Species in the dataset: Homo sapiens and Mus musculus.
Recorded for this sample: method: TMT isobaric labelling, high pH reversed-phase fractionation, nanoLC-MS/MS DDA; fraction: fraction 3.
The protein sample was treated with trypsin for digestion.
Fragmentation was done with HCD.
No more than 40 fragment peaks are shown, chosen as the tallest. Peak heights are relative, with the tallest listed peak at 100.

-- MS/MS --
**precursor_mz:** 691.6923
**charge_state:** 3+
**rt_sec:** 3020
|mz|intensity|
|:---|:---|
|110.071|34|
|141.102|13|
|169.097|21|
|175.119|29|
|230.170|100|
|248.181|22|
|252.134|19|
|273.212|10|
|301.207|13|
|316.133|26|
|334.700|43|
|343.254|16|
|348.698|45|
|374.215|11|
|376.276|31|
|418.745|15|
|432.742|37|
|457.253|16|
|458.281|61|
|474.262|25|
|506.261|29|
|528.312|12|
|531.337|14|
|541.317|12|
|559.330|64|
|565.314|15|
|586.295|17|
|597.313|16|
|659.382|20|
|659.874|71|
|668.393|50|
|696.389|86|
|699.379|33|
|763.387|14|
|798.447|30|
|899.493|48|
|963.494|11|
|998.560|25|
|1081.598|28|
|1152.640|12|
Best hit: [TMT6plex]-LDTHPAM[Oxidation]VTVLEM[Oxidation]GAAR
Reliability: secure
Modifications: a TMT 6/10/11-plex tag on the N-terminus, oxidation on M7 and oxidation on M13
Backbone bonds with an ion: 9 of 16
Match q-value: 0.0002
Measured neutral mass: 2072.055 Da
Order not shown by the fragments: P5-A6, T9-M13, G14-A16
Annotation: 110.071 -> imm(H), 141.102 -> internal PA-CO, 169.097 -> internal PA, 175.119 -> y1, 230.170 -> whole tag, 316.133 -> internal PAM[Oxidation], 343.254 -> b1, 348.698 -> b4++, 374.215 -> y4, 432.742 -> b6++, 457.253 -> y5-CH4SO, 458.281 -> b2, 506.261 -> b7++, 531.337 -> a3, 541.317 -> b3-H2O, 559.330 -> b3, 586.295 -> y6-CH4SO, 597.313 -> b9-H2O++, 668.393 -> a4, 696.389 -> b4, 699.379 -> y7-CH4SO, 798.447 -> y8-CH4SO, 899.493 -> y9-CH4SO, 963.494 -> y9, 998.560 -> y10-CH4SO